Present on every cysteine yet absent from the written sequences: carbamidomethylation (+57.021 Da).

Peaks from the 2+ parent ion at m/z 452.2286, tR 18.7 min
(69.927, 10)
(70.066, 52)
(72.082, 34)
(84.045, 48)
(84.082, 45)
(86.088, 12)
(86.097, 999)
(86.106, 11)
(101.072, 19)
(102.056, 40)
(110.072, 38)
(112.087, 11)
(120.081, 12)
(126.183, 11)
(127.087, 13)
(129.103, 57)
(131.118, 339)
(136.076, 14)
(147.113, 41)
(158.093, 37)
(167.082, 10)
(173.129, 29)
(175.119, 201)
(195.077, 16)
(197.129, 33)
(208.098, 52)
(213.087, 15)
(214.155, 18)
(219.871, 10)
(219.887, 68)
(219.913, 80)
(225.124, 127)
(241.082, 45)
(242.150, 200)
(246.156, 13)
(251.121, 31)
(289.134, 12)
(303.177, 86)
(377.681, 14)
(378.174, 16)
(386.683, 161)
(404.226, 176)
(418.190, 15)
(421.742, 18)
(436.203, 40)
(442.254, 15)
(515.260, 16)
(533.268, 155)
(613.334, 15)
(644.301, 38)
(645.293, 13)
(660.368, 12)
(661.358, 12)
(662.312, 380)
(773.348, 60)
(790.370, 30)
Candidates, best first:
1. LQEETGAR: firm
Modified residues: none; Chemical formula: C36H62N12O15; Calculated monoisotopic mass: 902.4458 Da; Precursor error: -3.4 ppm; Share of listed intensity explained: 69%; Measured neutral mass: 902.443 Da; Order not shown by the fragments: none
Peak assignments: 86.097 [Imm-L/I] | 662.312 [y6] | 175.119 [y1] | 242.150 [b2] | 404.226 [y4] | 386.683 [y7-H2O++] | 533.268 [y5] | 225.124 [b2-NH3] | 303.177 [y3] | 773.348 [y7-NH3] | 84.045 [Imm-E-H2O] | 102.056 [Imm-E] | 644.301 [y6-H2O] | 158.093 [y1-NH3] | 790.370 [y7] | 101.072 [Imm-Q] | 214.155 [a2] | 515.260 [y5-H2O] | 246.156 [y2] | 112.087 [Imm-R-NH3]

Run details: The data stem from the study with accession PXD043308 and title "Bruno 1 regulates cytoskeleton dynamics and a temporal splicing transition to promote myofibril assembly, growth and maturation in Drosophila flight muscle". Organism(s): Drosophila melanogaster. Sample conditions: material: flight muscle. Cleaved with trypsin. Instrument and fragmentation method: Q Exactive HF, HCD.